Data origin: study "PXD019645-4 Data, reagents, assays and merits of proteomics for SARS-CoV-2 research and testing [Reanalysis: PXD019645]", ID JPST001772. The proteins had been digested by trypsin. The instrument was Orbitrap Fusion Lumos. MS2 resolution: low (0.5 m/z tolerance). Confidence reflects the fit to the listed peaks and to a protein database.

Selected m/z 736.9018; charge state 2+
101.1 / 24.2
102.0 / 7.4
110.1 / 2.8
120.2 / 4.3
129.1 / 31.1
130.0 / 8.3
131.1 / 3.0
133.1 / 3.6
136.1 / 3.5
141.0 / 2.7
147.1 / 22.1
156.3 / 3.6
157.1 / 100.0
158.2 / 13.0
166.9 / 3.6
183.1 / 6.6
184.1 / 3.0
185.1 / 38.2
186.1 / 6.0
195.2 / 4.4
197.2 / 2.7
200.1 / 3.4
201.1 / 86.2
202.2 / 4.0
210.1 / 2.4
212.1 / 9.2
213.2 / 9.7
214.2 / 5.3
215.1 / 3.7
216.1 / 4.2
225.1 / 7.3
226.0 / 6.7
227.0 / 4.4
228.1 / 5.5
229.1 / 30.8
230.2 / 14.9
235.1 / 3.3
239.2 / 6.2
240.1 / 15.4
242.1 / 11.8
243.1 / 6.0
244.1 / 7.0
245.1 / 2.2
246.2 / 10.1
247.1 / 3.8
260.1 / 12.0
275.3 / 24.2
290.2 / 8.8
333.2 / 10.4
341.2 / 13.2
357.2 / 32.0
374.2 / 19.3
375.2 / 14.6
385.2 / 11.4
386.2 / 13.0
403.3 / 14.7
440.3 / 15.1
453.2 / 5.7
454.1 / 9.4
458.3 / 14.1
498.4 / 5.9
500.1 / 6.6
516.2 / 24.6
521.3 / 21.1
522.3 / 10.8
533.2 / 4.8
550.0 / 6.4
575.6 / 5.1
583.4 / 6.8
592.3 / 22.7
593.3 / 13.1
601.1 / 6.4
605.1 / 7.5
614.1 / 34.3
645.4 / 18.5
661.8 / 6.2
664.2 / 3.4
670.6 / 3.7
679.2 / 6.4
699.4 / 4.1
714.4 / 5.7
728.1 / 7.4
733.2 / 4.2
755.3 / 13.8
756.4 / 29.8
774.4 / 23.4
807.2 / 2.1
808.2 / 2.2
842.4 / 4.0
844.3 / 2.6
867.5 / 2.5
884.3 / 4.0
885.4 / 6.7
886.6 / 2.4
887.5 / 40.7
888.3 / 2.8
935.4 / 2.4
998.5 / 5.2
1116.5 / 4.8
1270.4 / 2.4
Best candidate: DLQTQLEELQKK
Conf.: 99%
Lower-ranked matches: nothing close
Modifications: none | Molecular formula: C63H109N17O23 | Theoretical neutral mass: 1471.7882 Da | Error: +0.6 ppm | Matched intensity: 37% | Backbone bonds with an ion: 9 of 11 | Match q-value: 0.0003
Annotated peaks:
129.1	y(1)-H2O
147.1	y(1)
201.1	a(2)
229.1	b(2)
275.3	y(2)
357.2	b(3)
385.2	y(3)-H2O
386.2	y(3)-NH3
403.3	y(3)
440.3	b(4)-H2O
458.3	b(4)
498.4	y(4)-H2O
645.4	y(5)
699.4	b(6)
756.4	y(6)-H2O
774.4	y(6)
887.5	y(7)
888.3	y(7) isotope
998.5	y(8)-NH3
1116.5	y(9)